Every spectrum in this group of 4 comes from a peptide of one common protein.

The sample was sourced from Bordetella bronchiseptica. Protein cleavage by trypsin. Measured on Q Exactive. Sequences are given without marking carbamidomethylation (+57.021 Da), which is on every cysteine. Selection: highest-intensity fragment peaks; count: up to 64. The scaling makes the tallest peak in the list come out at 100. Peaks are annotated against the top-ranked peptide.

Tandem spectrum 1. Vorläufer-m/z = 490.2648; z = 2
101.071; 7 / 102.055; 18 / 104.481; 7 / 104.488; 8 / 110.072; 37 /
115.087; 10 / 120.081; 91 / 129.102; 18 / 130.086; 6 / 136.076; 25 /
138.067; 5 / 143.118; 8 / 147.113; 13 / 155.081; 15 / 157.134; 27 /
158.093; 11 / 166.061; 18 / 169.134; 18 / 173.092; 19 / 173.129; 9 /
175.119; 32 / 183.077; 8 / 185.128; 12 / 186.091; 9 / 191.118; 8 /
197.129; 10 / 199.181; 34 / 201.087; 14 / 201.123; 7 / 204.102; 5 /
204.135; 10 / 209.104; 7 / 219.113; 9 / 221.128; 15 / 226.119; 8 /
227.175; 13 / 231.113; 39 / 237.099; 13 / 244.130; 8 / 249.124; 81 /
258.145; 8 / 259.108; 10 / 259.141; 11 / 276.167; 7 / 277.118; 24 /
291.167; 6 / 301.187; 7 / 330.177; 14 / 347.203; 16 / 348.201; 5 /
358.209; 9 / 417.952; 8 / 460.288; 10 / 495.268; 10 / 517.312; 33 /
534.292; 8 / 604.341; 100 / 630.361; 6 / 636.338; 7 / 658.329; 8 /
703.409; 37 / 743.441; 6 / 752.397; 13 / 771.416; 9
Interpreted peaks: y1+ = 175.119, y2+ = 276.167, y3+ = 347.203, y4+ = 460.288, y5+ = 517.312, y6+ = 604.341, y7+ = 703.409, b2+ = 277.118, y1-NH3+ = 158.093, y2-NH3+ = 259.141, y3-NH3+ = 330.177, b2-H2O+ = 259.108, a1+ = 102.055, a2+ = 249.124, int(AT-H2O) = 155.081, int(LA-CO) = 157.134, int(AT) = 173.092, int(LA) = 185.128, int(VSG-H2O) = 226.119, int(VSG) = 244.130, int(SGL) = 258.145, imm. F = 120.081
Best candidate: EFVSGLATR (0.99)

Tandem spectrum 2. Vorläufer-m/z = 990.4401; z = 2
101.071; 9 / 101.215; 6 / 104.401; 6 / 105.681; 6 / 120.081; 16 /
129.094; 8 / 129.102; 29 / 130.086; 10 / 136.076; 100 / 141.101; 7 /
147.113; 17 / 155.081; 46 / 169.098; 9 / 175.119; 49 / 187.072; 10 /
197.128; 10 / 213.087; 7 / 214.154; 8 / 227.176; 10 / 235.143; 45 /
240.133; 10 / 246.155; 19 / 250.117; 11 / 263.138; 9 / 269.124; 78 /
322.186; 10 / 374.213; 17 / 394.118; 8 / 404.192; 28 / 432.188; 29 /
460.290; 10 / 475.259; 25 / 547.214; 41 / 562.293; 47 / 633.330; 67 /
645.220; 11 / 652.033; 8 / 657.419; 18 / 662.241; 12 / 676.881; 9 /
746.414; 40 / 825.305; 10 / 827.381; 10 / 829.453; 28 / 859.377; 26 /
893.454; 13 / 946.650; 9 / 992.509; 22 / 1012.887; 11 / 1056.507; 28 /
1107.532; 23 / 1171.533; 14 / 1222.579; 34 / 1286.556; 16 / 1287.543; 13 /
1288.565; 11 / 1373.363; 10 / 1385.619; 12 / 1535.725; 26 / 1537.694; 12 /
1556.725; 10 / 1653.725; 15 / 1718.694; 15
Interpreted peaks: y1+ = 175.119, y2+ = 246.155, y3+ = 374.213, y4+ = 475.259, y5+ = 562.293, y6+ = 633.330, y7+ = 746.414, y8+ = 893.454, y9+ = 1056.507, y10+ = 1171.533, y11+ = 1286.556, y15++ = 859.377, b2+ = 263.138, y8-CH4SO+ = 829.453, y9-CH4SO+ = 992.509, y10-CH4SO+ = 1107.532, y15-CH4SO++ = 827.381, a2+ = 235.143, int(PG) = 155.081, int(PGN) = 269.124, int(YPGN) = 432.188, int(PGNYD) = 547.214, int(PGNYDD) = 662.241, imm. Q = 101.071, imm. Y = 136.076
Best candidate: VYPGNYDDYM(+15.99)LASTQAR (0.99)

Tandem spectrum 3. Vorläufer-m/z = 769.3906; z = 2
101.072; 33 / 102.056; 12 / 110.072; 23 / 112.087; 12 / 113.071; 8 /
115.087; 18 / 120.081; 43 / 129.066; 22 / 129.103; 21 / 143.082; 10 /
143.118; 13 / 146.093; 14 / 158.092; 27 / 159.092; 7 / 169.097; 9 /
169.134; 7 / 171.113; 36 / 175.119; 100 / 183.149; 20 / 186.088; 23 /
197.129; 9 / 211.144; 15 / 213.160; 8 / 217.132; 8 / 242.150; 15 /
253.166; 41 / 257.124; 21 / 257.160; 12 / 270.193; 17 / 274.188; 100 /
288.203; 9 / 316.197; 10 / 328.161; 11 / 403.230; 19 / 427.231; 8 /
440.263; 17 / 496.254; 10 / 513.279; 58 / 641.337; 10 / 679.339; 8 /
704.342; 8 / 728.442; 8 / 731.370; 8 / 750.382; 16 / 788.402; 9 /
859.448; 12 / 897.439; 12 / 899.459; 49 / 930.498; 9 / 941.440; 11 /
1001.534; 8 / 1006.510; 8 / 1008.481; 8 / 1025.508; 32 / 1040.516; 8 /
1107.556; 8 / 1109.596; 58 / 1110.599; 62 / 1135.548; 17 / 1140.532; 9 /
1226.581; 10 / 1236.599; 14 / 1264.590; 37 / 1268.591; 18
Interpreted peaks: y1+ = 175.119, y2+ = 274.188, y3+ = 403.230, y5+ = 679.339, y6+ = 750.382, y7+ = 897.439, y8+ = 1025.508, y9+ = 1140.532, y10+ = 1268.591, b2+ = 270.193, b4+ = 513.279, b5+ = 641.337, b6+ = 788.402, b7+ = 859.448, b8+ = 1006.510, b9+ = 1135.548, b10+ = 1264.590, y1-NH3+ = 158.092, y2-NH3+ = 257.160, y8-NH3+ = 1008.481, y11-NH3++ = 704.342, b2-NH3+ = 253.166, b4-NH3+ = 496.254, a9+ = 1107.556, a10+ = 1236.599, imm. Q = 101.072, imm. E = 102.056, imm. R-NH3 = 112.087, imm. F = 120.081
Best candidate: LRQDQFAFEEVR (0.99)
Another precursor seems to contribute: VAAGQPLPAAQDELR, 2+, precursor 768.41. Ions: b2+ = 171.113, b3+ = 242.150, y2+ = 288.203, b5+ = 427.231, y6+ = 731.370, y8+ = 899.459, y10+ = 1109.596

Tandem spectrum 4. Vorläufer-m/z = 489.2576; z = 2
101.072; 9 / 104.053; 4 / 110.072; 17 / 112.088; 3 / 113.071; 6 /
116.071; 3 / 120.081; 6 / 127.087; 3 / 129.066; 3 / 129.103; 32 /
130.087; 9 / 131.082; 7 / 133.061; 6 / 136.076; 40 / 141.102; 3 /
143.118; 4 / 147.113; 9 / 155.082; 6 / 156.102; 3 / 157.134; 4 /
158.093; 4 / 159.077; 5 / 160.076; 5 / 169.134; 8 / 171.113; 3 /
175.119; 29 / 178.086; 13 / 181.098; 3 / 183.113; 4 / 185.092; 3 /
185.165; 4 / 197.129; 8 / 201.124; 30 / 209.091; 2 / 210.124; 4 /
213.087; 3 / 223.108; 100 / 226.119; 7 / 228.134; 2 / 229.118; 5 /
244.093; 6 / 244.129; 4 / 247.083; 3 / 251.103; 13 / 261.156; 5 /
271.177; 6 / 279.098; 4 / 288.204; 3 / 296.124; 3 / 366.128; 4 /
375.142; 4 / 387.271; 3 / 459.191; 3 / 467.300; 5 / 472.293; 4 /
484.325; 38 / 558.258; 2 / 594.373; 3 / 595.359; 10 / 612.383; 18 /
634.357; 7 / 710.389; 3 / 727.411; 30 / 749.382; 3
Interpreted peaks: y1+ = 175.119, y2+ = 288.204, y3+ = 387.271, y4+ = 484.325, y5+ = 612.383, y6+ = 727.411, b2+ = 251.103, b3+ = 366.128, y1-NH3+ = 158.093, y2-NH3+ = 271.177, y4-NH3+ = 467.300, y5-NH3+ = 595.359, y6-NH3+ = 710.389, a2+ = 223.108, int(PV-CO) = 169.134, int(PV) = 197.129, int(QP) = 226.119, int(DQ) = 244.093, int(YD) = 279.098, imm. Q = 101.072, imm. R-NH3 = 112.088, imm. Y = 136.076
Best candidate: SYDQPVIR (0.99)

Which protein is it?
ABC transporter, ATP-binding protein YbiT (L490_2851, A0ABR4RD17).

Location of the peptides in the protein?
LRQDQFAFEEVR (69-80), VYPGNYDDYMLASTQAR (232-248), SYDQPVIR (330-337), EFVSGLATR (498-506).

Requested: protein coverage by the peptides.
That is 46 of 534 residues, so 9%.